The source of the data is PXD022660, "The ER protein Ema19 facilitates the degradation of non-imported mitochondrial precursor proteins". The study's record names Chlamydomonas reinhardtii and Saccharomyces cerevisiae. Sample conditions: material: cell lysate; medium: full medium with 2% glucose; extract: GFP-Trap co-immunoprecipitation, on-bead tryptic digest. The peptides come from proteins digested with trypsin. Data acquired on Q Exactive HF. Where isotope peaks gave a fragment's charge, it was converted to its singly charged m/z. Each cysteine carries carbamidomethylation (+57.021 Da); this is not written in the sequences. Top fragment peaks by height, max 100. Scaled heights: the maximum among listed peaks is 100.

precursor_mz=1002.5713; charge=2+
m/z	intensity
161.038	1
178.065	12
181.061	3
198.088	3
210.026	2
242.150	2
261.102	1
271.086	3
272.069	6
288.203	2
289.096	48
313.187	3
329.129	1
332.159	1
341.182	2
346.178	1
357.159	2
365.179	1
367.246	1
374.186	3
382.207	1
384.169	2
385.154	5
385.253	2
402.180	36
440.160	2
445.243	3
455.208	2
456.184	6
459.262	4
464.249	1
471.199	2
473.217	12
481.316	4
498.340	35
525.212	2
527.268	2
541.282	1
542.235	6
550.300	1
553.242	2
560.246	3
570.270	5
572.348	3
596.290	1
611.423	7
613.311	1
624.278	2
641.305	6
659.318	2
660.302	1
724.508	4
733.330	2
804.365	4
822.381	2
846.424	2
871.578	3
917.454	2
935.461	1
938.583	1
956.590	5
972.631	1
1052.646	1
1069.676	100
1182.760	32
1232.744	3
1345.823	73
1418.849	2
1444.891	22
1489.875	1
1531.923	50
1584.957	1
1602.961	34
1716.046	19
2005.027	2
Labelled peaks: y2 (288.20) | y4 (498.34) | y5 (611.42) | y6 (724.51) | y7 (871.58) | y8 (972.63) | y9 (1069.68) | y10 (1182.76) | y11 (1345.82) | y12 (1444.89) | y13 (1531.92) | y14 (1602.96) | y15 (1716.05) | b2 (289.10) | b3 (402.18) | b4 (473.22) | b5 (560.25) | b6 (659.32) | b7 (822.38) | b8 (935.46) | y4-NH3 (481.32) | y9-NH3 (1052.65) | y14-H2O (1584.96) | b2-H2O (271.09) | b2-NH3 (272.07) | b3-H2O (384.17) | b3-NH3 (385.15) | b4-H2O (455.21) | b5-H2O (542.24) | b6-H2O (641.31) | b7-H2O (804.37) | b8-H2O (917.45) | a2 (261.10) | a3 (374.19) | int QL (242.15) | int QLA (313.19) | int PTF (346.18) | int PLR (367.25) | int LPTF (459.26) | int PTFLI (572.35)
Match: CQLASVYLPTFLIPLRL - 0.98
Formula: C95H154N22O23S
Monoisotopic mass: 2003.1278 Da
Error: +0.1 ppm
Matched intensity: 87%
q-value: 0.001
Cleavage: one end was not made by the enzyme